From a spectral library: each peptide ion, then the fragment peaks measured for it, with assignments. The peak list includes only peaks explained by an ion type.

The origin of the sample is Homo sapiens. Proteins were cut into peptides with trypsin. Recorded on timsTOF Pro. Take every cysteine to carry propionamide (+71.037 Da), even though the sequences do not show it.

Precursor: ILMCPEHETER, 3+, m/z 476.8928
897.410/1000 y7
671.315/344 y5
1071.459/286 y8
534.253/144 y4
449.209/106 y7++
405.211/98 y3
801.355/76 y6 isotope
800.355/74 y6
391.676/57 y6-H2O++
653.302/53 y5-H2O
Assignment confidence: confident

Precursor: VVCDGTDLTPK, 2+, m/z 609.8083
1020.464/1000 y9
846.420/345 y8
1002.453/141 y9-H2O
731.403/125 y7
573.327/91 y5
458.298/68 y4
510.742/58 y9++
Assignment confidence: confident

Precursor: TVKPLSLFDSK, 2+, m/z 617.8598
906.494/1000 y8
1034.588/586 y9
1234.705/231 p
673.357/203 int PLSLFD
809.441/130 y7
696.357/125 y6
888.478/106 y8-H2O
234.147/85 y2
609.322/61 y5
496.243/58 y4
558.326/52 y10-H2O++
539.359/46 b5
453.752/42 y8++
678.351/38 y6-H2O
739.472/36 b7
411.264/35 int PLSL
608.856/32 p-H2O++
509.284/32 y9-NH3++
626.381/28 b6
1001.566/26 b9
463.216/23 int SLFD
1016.570/20 y9-H2O
Assignment confidence: confident